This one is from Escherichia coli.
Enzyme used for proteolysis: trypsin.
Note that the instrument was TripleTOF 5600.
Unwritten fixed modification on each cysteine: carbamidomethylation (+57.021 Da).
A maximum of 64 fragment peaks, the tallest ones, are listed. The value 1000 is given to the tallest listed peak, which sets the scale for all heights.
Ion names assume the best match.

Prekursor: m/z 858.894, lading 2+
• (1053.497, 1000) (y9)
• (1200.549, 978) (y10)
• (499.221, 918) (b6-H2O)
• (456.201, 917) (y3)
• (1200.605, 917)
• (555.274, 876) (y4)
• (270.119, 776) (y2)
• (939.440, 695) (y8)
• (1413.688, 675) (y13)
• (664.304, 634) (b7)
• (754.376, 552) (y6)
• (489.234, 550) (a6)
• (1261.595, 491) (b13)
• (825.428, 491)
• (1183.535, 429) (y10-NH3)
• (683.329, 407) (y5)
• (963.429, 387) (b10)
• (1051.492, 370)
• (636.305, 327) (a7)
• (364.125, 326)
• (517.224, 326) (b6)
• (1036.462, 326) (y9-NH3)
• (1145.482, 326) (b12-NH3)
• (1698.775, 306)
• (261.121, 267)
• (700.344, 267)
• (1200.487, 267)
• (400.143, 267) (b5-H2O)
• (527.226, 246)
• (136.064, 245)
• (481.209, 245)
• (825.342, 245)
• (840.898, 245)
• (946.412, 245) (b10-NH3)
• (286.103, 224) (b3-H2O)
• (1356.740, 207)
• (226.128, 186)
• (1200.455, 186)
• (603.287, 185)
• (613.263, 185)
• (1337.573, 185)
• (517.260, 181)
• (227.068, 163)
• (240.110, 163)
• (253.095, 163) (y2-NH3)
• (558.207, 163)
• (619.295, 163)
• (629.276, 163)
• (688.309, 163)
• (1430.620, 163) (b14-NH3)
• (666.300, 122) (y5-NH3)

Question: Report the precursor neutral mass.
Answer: With 1.00728 as the proton mass, (m/z − 1.00728) × 2 = 1715.773 Da.

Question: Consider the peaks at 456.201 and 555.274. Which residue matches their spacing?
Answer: Gap 99.073: valine (V), residue mass 99.068.

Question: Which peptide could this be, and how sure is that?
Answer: SSEGGVFNNAAQVWNH
Confidence in the match: very strong, 99%

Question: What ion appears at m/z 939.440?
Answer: m/z 939.440 is due to y8, that is, the last 8 residues (NAAQVWNH), charge 1+.

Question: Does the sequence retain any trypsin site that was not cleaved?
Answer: Missed cleavages: none.